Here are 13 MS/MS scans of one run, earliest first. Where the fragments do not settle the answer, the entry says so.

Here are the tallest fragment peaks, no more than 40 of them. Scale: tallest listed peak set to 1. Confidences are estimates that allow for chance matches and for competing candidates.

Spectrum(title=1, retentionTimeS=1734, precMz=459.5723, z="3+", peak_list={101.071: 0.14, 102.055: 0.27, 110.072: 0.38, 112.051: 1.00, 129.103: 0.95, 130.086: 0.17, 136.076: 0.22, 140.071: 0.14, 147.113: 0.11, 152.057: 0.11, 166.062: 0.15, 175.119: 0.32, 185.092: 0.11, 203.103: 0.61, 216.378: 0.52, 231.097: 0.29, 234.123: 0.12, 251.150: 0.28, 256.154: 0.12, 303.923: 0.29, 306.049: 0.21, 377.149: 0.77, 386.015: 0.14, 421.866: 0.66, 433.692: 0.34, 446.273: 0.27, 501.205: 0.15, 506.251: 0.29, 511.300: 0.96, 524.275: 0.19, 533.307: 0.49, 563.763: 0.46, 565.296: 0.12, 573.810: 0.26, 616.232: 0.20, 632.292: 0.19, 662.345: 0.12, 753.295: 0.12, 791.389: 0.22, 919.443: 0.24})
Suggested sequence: TEVKQEESGTLR
Assignment confidence: 99%
Next best: none found
Modifications: none
Intensity explained: 28%
Protein: DNA ligase 1 (Lig1, P37913)
Taxon: Mus musculus
What each peak is:
immonium Q 101.071
immonium E 102.055
y1 175.119
a2 203.103
b2 231.097
y4 446.273
y9 2+ 524.275
y5 533.307
y10-NH3 2+ 565.296
y10 2+ 573.810
y6 662.345
y7 791.389
y8 919.443

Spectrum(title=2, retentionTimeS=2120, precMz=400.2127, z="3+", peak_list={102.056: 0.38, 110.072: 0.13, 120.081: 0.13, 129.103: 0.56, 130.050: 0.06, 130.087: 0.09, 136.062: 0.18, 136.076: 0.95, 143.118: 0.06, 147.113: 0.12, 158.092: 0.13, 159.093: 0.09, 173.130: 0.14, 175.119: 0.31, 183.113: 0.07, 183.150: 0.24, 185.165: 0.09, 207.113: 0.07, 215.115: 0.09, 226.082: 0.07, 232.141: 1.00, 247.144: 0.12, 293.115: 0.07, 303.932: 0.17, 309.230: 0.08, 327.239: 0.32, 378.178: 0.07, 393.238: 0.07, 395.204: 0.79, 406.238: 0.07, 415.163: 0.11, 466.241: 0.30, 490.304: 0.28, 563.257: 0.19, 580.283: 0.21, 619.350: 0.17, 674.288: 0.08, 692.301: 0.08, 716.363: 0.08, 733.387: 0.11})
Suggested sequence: KVVYENAYGR
Assignment confidence: 99%
Next best: none found
Modifications: none
Intensity explained: 67%
Protein: Thioredoxin reductase 1, cytoplasmic (Txnrd1, Q9JMH6)
Taxon: Mus musculus
What each peak is:
immonium E 102.056
immonium Y 136.076
y1-NH3 158.092
y1 175.119
y2-NH3 215.115
y2 232.141
internal-YE 293.115
b3-H2O 309.230
b3 327.239
y3-NH3 378.178
y3 395.204
y4 466.241
b4 490.304
y5-NH3 563.257
y5 580.283
b5 619.350
y6-NH3 692.301
b6-NH3 716.363
b6 733.387

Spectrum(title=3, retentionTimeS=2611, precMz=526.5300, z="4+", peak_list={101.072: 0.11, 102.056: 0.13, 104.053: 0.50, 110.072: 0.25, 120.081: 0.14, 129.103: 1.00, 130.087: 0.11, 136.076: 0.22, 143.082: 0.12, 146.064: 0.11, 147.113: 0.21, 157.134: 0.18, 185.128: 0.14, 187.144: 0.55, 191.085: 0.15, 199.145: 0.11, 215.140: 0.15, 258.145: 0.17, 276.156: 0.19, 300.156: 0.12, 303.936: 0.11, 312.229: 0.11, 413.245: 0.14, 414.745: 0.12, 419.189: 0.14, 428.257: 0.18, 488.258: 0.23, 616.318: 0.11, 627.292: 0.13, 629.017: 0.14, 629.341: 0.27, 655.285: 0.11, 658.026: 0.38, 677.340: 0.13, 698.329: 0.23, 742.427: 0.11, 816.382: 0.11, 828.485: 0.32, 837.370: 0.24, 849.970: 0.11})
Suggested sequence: MSSVKEEQDIKPVIKDEK
Assignment confidence: 90%
Next best: none found
Modifications: none
Intensity explained: 45%
Protein: Scaffold attachment factor B2 (Safb2, Q80YR5)
Taxon: Mus musculus
What each peak is:
immonium Q 101.072
immonium E 102.056
immonium M 104.053
y1-H2O 129.103
y1-NH3 130.087
y1 147.113
a2 191.085
y2-H2O 258.145
y2 276.156
y7 2+ 414.745
y16 3+ 629.017
y17 3+ 658.026
y7 828.485
y14 2+ 849.970

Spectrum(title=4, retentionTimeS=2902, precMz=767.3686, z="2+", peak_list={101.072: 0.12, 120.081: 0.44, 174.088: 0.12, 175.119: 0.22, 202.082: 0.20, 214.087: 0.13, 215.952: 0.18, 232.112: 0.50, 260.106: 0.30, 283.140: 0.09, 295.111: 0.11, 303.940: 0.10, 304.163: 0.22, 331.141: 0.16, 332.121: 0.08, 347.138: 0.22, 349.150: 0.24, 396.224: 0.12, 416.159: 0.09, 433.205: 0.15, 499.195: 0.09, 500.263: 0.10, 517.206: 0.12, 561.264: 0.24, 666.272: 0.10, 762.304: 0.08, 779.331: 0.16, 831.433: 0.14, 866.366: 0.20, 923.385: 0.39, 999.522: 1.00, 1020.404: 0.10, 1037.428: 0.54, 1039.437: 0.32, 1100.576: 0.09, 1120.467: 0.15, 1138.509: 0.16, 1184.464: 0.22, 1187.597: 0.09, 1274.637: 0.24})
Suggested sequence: C[+57.0215]VSSTPAGSIEAQAR
Assignment confidence: 90%
Next best: none found
Modifications: carbamidomethylation on C1
Intensity explained: 39%
Protein: Inactive tyrosine-protein kinase 7 (Ptk7, Q8BKG3)
Taxon: Mus musculus
What each peak is:
immonium Q 101.072
y1 175.119
a2 232.112
b2 260.106
b3 347.138
b4-H2O 416.159
y10 2+ 500.263
b5-H2O 517.206
y8 831.433
y10 999.522
y11 1100.576
y12 1187.597
y13 1274.637

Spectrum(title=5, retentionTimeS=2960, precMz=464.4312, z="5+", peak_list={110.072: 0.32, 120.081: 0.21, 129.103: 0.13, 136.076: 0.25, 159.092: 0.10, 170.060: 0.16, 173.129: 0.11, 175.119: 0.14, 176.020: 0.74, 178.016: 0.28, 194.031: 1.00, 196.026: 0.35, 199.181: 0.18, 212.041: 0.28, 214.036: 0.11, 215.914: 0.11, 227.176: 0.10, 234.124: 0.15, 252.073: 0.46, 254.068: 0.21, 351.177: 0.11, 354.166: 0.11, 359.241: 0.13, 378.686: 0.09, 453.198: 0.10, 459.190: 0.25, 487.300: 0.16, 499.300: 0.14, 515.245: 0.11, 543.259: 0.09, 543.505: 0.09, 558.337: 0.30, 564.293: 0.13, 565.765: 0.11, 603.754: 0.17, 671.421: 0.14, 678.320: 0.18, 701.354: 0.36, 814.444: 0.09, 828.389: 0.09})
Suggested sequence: LQHGLEGHTGC[+57.0215]VNTLHFNQR
Assignment confidence: 60%
Next best: something unlisted, probability 40%
What each peak is:
immonium H 110.072
immonium F 120.081
y1 175.119
y5 2+ 351.177
y4 564.293
y5 701.354
y6 814.444

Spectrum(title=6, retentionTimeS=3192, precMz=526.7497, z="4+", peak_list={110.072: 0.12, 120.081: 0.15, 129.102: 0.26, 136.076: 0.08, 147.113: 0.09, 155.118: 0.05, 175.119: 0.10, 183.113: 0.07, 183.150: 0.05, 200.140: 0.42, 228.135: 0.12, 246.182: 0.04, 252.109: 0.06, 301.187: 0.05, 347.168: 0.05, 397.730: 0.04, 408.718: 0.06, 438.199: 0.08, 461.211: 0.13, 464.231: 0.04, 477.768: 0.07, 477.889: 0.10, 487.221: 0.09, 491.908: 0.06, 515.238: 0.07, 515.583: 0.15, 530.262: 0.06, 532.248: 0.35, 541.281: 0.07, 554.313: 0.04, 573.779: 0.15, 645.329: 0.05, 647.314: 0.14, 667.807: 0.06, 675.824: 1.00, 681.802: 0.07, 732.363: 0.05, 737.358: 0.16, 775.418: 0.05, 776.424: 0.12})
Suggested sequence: HNGPENWHKDFPIANGDR
Assignment confidence: 90%
Next best: none found
Modifications: none
Intensity explained: 24%
What each peak is:
immonium H 110.072
immonium F 120.081
y1 175.119
b2 252.109
y3 347.168
y4 461.211
b12 3+ 487.221
y5 532.248
y6 645.329
b11 2+ 681.802

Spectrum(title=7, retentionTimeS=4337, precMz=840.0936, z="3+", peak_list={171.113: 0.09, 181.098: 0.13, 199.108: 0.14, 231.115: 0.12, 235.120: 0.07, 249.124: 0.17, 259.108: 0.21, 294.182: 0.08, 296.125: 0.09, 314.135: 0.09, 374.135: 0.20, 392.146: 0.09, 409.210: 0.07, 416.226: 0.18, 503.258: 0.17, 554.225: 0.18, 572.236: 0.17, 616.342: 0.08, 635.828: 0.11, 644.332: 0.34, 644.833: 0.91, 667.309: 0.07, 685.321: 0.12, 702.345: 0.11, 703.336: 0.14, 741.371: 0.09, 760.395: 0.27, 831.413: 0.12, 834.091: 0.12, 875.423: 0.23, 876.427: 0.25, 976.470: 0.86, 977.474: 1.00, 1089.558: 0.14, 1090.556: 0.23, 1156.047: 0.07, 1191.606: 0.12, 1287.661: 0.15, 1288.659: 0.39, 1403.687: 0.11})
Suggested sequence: HPC[+57.0215]FIIAEIGQNHQGDIDVAKR
Assignment confidence: 60%
Next best: something unlisted, probability 40%
What each peak is:
b2 235.120
y15-H2O 2+ 831.413
precursor-H2O 3+ 834.091
Likely interfering peptide: EFDPTITDGSLSGPSR/2 at m/z 839.90, with b3 392.146, y4 416.226, y5 503.258, y6 616.342, y8 760.395, y9 875.423, y10 976.470, y11 1089.558, y13 1287.661

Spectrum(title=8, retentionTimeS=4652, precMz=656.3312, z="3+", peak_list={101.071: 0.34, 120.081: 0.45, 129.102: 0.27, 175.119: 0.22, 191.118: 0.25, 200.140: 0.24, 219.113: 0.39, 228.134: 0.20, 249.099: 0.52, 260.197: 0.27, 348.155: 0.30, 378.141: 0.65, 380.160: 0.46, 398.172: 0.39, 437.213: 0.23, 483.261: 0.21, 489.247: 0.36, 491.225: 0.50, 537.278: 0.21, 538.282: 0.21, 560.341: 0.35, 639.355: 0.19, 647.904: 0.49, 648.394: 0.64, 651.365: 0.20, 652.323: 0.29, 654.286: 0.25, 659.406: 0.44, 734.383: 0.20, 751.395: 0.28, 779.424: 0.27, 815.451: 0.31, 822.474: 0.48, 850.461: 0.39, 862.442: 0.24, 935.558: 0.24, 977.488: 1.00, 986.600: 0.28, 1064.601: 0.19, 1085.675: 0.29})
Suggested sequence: LDHAPSLQQPEVC[+57.0215]FIGR
Assignment confidence: 90%
Next best: none found
Modifications: carbamidomethylation on C13
Intensity explained: 29%
Protein: GTP-binding protein 8 (Gtpbp8, Q9CY28)
Taxon: Mus musculus
What each peak is:
immonium Q 101.071
immonium F 120.081
y1 175.119
b4 2+ 219.113
b4 437.213
y8 2+ 489.247
y5 652.323
b7 734.383
y6 751.395
b8 862.442
y8 977.488

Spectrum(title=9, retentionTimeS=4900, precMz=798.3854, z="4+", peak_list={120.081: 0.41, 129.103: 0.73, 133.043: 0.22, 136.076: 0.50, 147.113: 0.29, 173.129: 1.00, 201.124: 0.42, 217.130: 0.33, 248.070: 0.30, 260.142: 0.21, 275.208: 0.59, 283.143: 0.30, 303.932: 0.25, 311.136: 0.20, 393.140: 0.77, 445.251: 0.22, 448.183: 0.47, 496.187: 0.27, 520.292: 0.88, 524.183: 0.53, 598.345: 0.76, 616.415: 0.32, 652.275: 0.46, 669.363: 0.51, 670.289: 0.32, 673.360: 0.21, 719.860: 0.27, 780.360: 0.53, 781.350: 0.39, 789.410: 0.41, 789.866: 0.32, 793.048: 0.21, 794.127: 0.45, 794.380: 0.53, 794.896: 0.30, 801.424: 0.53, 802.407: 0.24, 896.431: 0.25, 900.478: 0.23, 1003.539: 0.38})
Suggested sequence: ENVKEYLQTHWEEEEC[+57.0215]QQDVSLLRK
Assignment confidence: 60%
Next best: something unlisted, probability 40%
What each peak is:
y1-H2O 129.103
immonium C(cam) 133.043
immonium Y 136.076
y1 147.113
y5 616.415
precursor-NH3 4+ 794.127
precursor-NH3 4+ 13C 794.380

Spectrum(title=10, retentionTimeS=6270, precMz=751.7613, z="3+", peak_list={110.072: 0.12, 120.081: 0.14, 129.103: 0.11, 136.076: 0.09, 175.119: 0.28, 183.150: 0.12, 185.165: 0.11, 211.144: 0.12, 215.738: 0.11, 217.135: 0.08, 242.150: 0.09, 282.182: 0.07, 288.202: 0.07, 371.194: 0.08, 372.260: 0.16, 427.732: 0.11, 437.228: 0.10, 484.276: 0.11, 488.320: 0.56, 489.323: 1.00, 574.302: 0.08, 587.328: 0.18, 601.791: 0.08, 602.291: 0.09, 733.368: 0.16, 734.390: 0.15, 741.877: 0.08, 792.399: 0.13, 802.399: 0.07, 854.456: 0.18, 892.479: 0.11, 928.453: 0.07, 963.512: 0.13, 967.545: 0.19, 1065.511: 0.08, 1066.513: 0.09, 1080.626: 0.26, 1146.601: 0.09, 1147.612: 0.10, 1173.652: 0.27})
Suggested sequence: MLRPLNELLPLAYIEDPKK
Assignment confidence: 90%
Next best: none found
Modifications: none
Intensity explained: 33%
Protein: Murinoglobulin-1 (Mug1, P28665)
Taxon: Mus musculus
What each peak is:
y1-H2O 129.103
immonium Y 136.076
a2 217.135
internal-PLA 282.182
y3 372.260
b7 2+ 427.732
b8 2+ 484.276
y10 2+ 587.328
b7 854.456
y7 892.479
y8 963.512
b8 967.545
b9 1080.626
y10 1173.652

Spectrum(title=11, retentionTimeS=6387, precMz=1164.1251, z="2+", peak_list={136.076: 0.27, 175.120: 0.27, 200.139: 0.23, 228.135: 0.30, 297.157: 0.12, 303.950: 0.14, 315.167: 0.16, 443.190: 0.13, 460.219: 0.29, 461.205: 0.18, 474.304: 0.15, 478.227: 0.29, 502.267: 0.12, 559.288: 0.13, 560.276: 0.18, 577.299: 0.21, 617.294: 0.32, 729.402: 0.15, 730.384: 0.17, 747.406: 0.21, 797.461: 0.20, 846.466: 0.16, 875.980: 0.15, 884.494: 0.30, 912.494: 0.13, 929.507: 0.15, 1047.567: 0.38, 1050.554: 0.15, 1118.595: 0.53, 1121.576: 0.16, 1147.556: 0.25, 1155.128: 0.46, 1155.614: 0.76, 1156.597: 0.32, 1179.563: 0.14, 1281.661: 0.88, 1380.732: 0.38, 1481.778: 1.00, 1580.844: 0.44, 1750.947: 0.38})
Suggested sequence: QVSYVGLVTVYAYSHSVSLVR
Assignment confidence: 99%
Next best: none found
Modifications: none
Intensity explained: 88%
Protein: Mucin-2 (Fcgbp, E9Q9C6)
Taxon: Mus musculus
What each peak is:
immonium Y 136.076
y1 175.120
a2 200.139
b2 228.135
b3-H2O 297.157
b3 315.167
b4-H2O 460.219
b4-NH3 461.205
y4 474.304
b4 478.227
b5-H2O 559.288
b5-NH3 560.276
b5 577.299
b6-NH3 617.294
b7-H2O 729.402
b7-NH3 730.384
b7 747.406
y7 797.461
b8 846.466
y16 2+ 875.980
y8 884.494
b9-H2O 929.507
y9 1047.567
y19 2+ 1050.554
y10 1118.595
precursor-H2O 2+ 1155.128
precursor-NH3 2+ 1155.614
y11 1281.661
y12 1380.732
y13 1481.778
y14 1580.844
y16 1750.947

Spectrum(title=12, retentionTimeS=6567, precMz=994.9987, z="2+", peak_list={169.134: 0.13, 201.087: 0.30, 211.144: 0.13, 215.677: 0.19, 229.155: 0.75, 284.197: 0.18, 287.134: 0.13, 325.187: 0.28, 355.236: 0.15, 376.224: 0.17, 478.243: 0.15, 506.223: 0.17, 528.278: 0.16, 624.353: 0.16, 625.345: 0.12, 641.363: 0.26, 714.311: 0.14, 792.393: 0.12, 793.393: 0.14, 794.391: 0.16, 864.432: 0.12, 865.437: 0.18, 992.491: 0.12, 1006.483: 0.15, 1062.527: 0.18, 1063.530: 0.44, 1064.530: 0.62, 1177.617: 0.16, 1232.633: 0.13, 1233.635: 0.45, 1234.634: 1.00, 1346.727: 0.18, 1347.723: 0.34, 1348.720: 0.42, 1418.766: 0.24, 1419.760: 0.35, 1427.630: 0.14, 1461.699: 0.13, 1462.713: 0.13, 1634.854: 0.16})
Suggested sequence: AEVPVQMPYGFHGTFVPI
Assignment confidence: 60%
Next best: something unlisted, probability 40%
What each peak is:
b2 201.087
y2-H2O 211.144
y2 229.155
internal-PVQ 325.187
y11 1234.634
Likely interfering peptide: IGIASQALGIAQASLDC[+57.0215]AVK/2 at m/z 993.54, with b3 284.197, b4 355.236, b7 641.363, y7 792.393, y10 1062.527, y12 1232.633

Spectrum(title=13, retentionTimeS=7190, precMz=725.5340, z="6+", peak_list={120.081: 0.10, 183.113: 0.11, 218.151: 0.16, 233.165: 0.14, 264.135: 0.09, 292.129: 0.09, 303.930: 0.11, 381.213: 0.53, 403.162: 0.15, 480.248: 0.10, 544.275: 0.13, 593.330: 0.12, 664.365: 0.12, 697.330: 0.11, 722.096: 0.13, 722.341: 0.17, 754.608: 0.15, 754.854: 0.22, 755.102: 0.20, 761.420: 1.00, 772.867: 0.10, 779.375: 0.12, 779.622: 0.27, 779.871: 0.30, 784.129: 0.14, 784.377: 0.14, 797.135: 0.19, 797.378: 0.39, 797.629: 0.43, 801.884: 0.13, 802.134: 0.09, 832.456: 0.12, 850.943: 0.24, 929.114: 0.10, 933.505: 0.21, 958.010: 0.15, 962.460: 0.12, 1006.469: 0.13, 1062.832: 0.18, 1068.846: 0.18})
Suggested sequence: QYQAAYEQELKDDLKGDLSGHFEHVMVALVTAPALFDAK
Assignment confidence: 60%
Next best: something unlisted, probability 40%
What each peak is:
immonium F 120.081
y2 218.151
a2 264.135
b2 292.129
y7 2+ 381.213
b3-NH3 403.162
y4 480.248
internal-PALFD 544.275
y5 593.330
y6 664.365
y7 761.420
b21 3+ 797.378
y8 832.456
y9 933.505

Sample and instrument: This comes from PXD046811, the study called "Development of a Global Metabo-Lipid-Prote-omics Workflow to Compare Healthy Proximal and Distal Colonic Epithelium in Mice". Taxonomy: Mus musculus. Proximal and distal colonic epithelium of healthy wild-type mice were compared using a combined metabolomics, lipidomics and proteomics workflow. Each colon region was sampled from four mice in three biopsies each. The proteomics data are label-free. The proteins were cleaved with trypsin. Instrument: Q Exactive HF-X; fragmentation: HCD.